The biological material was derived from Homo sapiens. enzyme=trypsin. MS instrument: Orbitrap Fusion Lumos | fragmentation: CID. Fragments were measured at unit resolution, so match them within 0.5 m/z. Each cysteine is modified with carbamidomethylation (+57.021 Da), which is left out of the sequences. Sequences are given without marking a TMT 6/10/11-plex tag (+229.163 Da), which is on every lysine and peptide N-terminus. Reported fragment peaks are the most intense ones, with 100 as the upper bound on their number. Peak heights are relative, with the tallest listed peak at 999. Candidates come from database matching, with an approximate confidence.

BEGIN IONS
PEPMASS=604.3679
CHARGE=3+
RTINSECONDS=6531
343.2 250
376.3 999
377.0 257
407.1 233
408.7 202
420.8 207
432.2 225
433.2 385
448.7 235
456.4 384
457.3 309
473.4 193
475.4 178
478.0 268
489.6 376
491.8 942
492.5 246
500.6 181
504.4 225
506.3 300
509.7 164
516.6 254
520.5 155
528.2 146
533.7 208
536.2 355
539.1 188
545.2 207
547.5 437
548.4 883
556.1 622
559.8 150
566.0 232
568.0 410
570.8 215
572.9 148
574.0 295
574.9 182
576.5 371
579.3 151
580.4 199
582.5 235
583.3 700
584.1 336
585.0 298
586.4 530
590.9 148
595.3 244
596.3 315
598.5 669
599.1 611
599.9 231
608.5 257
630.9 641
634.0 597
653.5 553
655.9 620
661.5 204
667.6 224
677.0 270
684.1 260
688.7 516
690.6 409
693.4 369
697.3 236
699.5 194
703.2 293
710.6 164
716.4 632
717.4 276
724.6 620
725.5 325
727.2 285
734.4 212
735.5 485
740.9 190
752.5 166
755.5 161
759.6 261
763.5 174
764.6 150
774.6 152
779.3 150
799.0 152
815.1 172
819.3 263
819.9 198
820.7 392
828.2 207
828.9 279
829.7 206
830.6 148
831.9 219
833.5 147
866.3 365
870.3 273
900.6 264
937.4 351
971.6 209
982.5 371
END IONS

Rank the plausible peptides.
RPLMLAALNGLSVAR (confidence 0.99)

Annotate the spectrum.
432.2 (y_4); 456.4 (b_6++); 491.8 (b_7++); 545.2 (y_5); 548.4 (b_8++); 598.5 (parent-H2O+++); 608.5 (y_12++); 634.0 (b_10++); 690.6 (b_11++); 716.4 (y_7); 717.4 (y_7 13C); 819.3 (b_14++); 900.6 (y_9); 971.6 (y_10); 982.5 (b_7)

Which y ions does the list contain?
y4, y5, y7, y9, y10 and y12.

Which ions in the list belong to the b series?
b6, b7, b8, b10, b11 and b14.

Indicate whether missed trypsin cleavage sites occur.
None present.

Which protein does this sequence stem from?
Tyrosine-protein phosphatase non-receptor type 14 (PTPN14, Q15678), residues 863 to 877.